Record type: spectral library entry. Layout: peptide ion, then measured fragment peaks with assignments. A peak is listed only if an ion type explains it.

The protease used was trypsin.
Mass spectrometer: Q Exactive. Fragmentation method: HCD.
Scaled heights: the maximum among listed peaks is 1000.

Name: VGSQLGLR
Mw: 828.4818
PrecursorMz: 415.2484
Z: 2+
mz_array: [129.102, 157.097, 158.092, 175.119, 345.224, 356.709, 458.308, 569.341, 586.368, 673.399, 712.408, 730.419]
intensity_array: [229, 253, 98, 518, 392, 96, 419, 120, 154, 315, 94, 1000]
annotation: ["a2+", "b2+", "y1-NH3+", "y1+", "y3+", "y7-H2O++", "y4+", "y5-NH3+", "y5+", "y6+", "y7-H2O+", "y7+"]
Confidence in the match: 99%

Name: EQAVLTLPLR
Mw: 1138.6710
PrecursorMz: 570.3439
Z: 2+
mz_array: [175.118, 240.097, 258.107, 311.134, 329.143, 368.229, 385.253, 410.203, 498.340, 599.387, 712.471, 811.538, 882.579]
intensity_array: [254, 690, 275, 795, 202, 235, 307, 174, 153, 629, 1000, 346, 569]
annotation: ["y1+", "b2-H2O+", "b2+", "b3-H2O+", "b3+", "y3-NH3+", "y3+", "b4-H2O+", "y4+", "y5+", "y6+", "y7+", "y8+"]
Confidence in the match: 99%